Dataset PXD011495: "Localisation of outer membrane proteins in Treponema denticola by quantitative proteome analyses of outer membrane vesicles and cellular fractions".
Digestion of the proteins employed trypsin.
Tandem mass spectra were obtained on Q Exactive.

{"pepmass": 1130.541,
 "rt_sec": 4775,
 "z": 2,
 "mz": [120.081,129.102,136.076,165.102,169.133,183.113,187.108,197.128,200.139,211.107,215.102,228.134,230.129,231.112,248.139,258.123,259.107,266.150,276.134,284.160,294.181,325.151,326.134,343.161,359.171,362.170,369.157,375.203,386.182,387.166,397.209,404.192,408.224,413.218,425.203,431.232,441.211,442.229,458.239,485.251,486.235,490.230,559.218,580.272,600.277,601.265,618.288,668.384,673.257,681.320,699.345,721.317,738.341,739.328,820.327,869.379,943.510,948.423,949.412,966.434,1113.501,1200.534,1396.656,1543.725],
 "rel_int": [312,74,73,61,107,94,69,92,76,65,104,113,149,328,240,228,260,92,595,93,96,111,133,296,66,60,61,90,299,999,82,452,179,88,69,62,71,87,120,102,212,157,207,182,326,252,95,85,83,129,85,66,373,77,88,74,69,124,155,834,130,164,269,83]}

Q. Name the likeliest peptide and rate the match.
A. QFQVDVFPVSFPMGTGDNFK
Reliability: very high, 99%

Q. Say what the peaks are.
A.
- 387.166: b3-NH3
- 966.434: y9
- 276.134: b2
- 404.192: b3
- 738.341: y7
- 600.277: b5-H2O
- 120.081: immonium F
- 386.182: b3-H2O
- 343.161: int. QVD
- 1396.656: y13
- 259.107: b2-NH3
- 601.265: b5-NH3
- 248.139: a2
- 258.123: b2-H2O
- 486.235: b4-NH3
- 559.218: int. PMGTGD
- 580.272: y5
- 408.224: y3
- 1200.534: y11
- 490.230: int. FQVD
- 949.412: y9-NH3
- 1113.501: y10
- 681.320: y6
- 948.423: y9-H2O
- 228.134: int. QV
- 169.133: int. PV-CO
- 215.102: int. VD
- 485.251: b4-H2O
- 294.181: y2
- 618.288: b5
- 284.160: int. PVS
- 266.150: int. PVS-H2O
- 197.128: int. PV
- 375.203: int. FQV
- 442.229: int. QVDV
- 699.345: b6-H2O
- 1543.725: y14
- 200.139: int. QV-CO
- 869.379: y8
- 129.102: y1-H2O
- 187.108: int. VS
- 721.317: y7-NH3
- 362.170: int. DVF

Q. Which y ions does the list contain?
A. y2, y3, y5, y6, y7, y8, y9, y10, y11, y13 and y14.

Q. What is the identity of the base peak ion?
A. The m/z 387.166 peak is b3-NH3, meaning the first 3 residues (QFQ), charge 1+ after loss of ammonia.

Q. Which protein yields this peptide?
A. Elongation factor G (TDE_0947, Q73P52), residues 152 to 171.